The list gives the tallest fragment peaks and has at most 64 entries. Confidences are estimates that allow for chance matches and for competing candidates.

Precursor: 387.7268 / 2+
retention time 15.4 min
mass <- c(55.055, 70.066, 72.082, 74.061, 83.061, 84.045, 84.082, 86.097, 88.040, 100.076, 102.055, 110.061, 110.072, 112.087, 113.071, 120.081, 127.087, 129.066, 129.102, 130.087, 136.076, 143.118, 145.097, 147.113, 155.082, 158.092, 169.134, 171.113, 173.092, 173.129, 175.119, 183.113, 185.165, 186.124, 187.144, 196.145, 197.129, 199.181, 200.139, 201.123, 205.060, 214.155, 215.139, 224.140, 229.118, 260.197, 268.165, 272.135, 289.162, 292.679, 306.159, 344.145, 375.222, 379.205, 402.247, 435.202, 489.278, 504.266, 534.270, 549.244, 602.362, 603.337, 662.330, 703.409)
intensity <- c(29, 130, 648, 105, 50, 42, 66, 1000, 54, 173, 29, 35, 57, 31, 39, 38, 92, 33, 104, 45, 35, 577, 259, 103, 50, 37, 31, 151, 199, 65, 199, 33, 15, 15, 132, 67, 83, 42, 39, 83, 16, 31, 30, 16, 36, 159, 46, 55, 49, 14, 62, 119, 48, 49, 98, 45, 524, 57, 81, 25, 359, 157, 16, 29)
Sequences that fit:
#1 TAISNLR, 85%
#2 TAISLNR, 5%
These differ by one swap of neighbours.
Modifications: none | Elemental formula: C32H59N11O11 | Calculated monoisotopic mass: 773.4396 Da | Precursor error: -0.7 ppm | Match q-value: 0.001 | Measured neutral mass: 773.439 Da
Annotation, assuming the first: {"175.119": "y1 +R", "402.247": "y3 +NL", "489.278": "y4 +S", "602.362": "y5 +I", "173.092": "b2 +TA", "158.092": "y1-NH3", "292.679": "y5-H2O²⁺", "155.082": "b2-H2O", "268.165": "b3-H2O", "74.061": "a1", "145.097": "a2", "173.129": "int. IS-CO", "183.113": "int. IS-H2O", "201.123": "int. IS", "86.097": "imm. L/I", "112.087": "imm. R-NH3"}

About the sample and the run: Sample species: Myxococcus xanthus DK 1622. Recorded for this sample: strain: DK1622 derivative. The digesting enzyme was trypsin. Instrument = Q Exactive.